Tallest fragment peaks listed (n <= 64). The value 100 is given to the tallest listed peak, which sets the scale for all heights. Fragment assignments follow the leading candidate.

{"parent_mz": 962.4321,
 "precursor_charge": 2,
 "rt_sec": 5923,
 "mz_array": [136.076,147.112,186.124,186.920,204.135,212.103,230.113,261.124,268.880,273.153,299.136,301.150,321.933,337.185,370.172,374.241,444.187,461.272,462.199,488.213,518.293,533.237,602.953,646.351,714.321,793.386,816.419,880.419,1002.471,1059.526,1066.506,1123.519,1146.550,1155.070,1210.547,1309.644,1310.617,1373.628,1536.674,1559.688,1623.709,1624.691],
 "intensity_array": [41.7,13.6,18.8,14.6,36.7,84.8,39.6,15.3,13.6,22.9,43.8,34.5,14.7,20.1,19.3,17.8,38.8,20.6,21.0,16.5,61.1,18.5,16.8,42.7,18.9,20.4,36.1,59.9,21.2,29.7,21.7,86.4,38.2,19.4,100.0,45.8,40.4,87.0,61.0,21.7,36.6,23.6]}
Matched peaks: 147.112 = y1 | 204.135 = y2 | 374.241 = y4 | 461.272 = y5 | 518.293 = y6 | 646.351 = y8 | 793.386 = y9 | 880.419 = y10 | 1066.506 = y11 | 1123.519 = y12 | 1210.547 = y13 | 1373.628 = y14 | 1536.674 = y15 | 1623.709 = y16 | 230.113 = b3 | 301.150 = b4 | 186.124 = y2-H2O | 816.419 = y10-CH4SO | 1059.526 = y12-CH4SO | 1146.550 = y13-CH4SO | 212.103 = b3-H2O | 370.172 = b5-H2O | 533.237 = b6-H2O | 273.153 = a4 | 136.076 = imm. Y
Sequence: ASAASYYSGWSM(+15.99)GAGSGLGK - 0.99
Formula: C83H122N22O29S
Calculated monoisotopic mass: 1922.8469 Da
Mass error: +1.4 ppm
Share of listed intensity explained: 72%
Precursor neutral mass: 1922.850 Da
Stretches of unproven order: A1-A3, G13-A14, G17-L18

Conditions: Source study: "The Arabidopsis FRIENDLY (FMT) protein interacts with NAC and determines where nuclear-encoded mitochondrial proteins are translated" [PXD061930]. The sample under study is from Arabidopsis thaliana. Experimental condition: material: seedlings; time: 8 days growth, 6 h biotin labelling; medium: liquid medium; extract: streptavidin-purified biotinylated proteins, on-bead trypsin digest. Proteolysis was carried out with trypsin. Source instrument: Q Exactive Plus.